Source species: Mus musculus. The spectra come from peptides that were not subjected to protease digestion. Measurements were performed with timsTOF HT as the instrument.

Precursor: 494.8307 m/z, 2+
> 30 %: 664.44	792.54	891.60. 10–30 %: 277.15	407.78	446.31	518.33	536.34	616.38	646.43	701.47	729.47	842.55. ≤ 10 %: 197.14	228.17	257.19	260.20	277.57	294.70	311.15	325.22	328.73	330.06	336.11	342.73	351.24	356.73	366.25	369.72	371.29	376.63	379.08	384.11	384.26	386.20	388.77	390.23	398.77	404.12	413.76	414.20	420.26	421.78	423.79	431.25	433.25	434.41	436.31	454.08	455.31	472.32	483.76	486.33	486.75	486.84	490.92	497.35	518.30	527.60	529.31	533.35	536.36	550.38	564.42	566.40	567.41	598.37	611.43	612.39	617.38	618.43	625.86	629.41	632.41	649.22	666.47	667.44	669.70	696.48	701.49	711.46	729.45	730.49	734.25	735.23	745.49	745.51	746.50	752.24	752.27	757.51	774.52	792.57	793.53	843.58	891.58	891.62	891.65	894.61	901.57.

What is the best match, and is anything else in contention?
- PVKKYLLK: 99%

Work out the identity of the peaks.
228.17 [internal-VK]; 260.20 [y_2]; 277.15 [internal-YL]; 325.22 [b_3]; 356.73 [b_6-NH3++]; 420.26 [internal-KKY]; 421.78 [b_7++]; 446.31 [y_7++]; 486.33 [parent-NH3++]; 518.33 [y_4-H2O]; 533.35 [internal-KKYL]; 536.34 [y_4]; 598.37 [b_5-H2O]; 616.38 [b_5]; 664.44 [y_5]; 701.47 [a_6]; 711.46 [b_6-H2O]; 729.47 [b_6]; 792.54 [y_6]; 842.55 [b_7]; 891.60 [y_7]

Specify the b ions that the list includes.
b3, b5, b6 and b7.

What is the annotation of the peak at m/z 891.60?
The m/z 891.60 peak is y_7, meaning the last 7 residues (VKKYLLK), charge 1+.

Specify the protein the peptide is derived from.
Epithelial sodium channel subunit beta (Scnn1b, Q9WU38), residues 2 to 9.

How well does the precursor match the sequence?
We calculate m/z 494.8313, so the error is -1.3 ppm.